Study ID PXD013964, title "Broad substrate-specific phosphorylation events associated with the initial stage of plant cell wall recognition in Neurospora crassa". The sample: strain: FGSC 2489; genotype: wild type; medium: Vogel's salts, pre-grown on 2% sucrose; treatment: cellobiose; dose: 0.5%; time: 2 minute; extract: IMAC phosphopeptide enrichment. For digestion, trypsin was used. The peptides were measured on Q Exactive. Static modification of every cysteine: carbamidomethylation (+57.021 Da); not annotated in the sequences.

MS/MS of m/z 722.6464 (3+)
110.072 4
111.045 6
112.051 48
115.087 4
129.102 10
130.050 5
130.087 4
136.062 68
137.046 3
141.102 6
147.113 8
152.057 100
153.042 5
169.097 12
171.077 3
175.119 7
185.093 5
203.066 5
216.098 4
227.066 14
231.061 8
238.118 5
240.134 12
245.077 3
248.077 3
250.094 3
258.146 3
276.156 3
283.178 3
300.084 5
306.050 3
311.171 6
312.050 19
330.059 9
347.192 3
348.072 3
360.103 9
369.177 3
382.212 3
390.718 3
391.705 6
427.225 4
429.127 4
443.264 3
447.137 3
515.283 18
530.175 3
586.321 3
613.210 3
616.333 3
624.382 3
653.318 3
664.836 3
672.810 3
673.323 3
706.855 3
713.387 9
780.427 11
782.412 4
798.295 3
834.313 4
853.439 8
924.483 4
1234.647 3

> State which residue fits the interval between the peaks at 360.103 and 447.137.
Delta = 87.034; match: serine (S) (residue mass 87.032).

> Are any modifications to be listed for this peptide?
Yes, the peptide carries acetylation on the N-terminus and phosphorylation on S15.

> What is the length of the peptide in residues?
Residue count: 22.

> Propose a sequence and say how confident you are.
[Acetyl]-SDDSTTNAPAAAAAS[Phospho]PTPAAEK
Est. probability: 0.99

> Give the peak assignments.
129.102,y(1)-H2O
130.050,b(1)
130.087,y(1)-NH3
147.113,y(1)
227.066,b(2)-H2O
240.134,int(APA)
245.077,b(2)
258.146,y(5)^2
276.156,y(2)
311.171,int(APAA)
347.192,y(3)
360.103,b(3)
369.177,int(PAAE)
382.212,int(PAAAA)
391.705,y(8)-H3PO4^2
427.225,y(9)-H3PO4^2
429.127,b(4)-H2O
447.137,b(4)
515.283,y(5)
530.175,b(5)-H2O
616.333,y(6)
713.387,y(7)
782.412,y(8)-H3PO4
834.313,b(8)
853.439,y(9)-H3PO4
924.483,y(10)-H3PO4
1234.647,y(14)-H3PO4

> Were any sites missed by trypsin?
No.